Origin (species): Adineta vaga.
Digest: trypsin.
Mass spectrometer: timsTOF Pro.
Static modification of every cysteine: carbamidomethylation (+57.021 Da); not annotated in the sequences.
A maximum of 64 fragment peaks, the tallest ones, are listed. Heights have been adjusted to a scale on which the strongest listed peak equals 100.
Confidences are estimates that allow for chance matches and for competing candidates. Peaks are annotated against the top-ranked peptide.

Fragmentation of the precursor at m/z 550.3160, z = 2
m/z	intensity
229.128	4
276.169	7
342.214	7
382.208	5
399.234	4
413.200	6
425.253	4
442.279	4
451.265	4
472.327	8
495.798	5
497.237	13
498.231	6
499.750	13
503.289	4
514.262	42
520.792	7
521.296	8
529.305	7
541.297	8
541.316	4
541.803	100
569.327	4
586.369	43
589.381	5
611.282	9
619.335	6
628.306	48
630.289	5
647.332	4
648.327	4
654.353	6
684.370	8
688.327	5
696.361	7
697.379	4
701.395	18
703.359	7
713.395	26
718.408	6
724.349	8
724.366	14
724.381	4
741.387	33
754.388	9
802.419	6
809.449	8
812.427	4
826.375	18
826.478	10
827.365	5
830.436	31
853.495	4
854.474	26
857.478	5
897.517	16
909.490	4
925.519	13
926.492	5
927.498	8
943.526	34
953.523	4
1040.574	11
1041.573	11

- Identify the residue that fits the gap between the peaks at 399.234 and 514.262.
  Delta = 115.028; match: aspartate (D) (residue mass 115.027).

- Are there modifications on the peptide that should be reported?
  No reportable modification.

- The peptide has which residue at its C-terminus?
  Arginine (R).

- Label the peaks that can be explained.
  - y4, 472.33
- y5, 586.37
- y6, 701.40
- y7, 830.44
- y8, 943.53
- b3, 399.23
- b4, 514.26
- b5, 628.31
- b6, 741.39
- b7, 854.47
- b8, 925.52
- y2-NH3, 229.13
- y3-NH3, 342.21
- y6-NH3, 684.37
- y7-H2O, 812.43
- y8-NH3, 926.49
- b3-NH3, 382.21
- b4-NH3, 497.24
- b5-NH3, 611.28
- b6-NH3, 724.37
- a6, 713.40
- a7, 826.48
- a8, 897.52
- precursor-H2O++, 541.32
- precursor-NH3++, 541.80

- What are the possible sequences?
  RLEDNLLAR
How sure: 0.99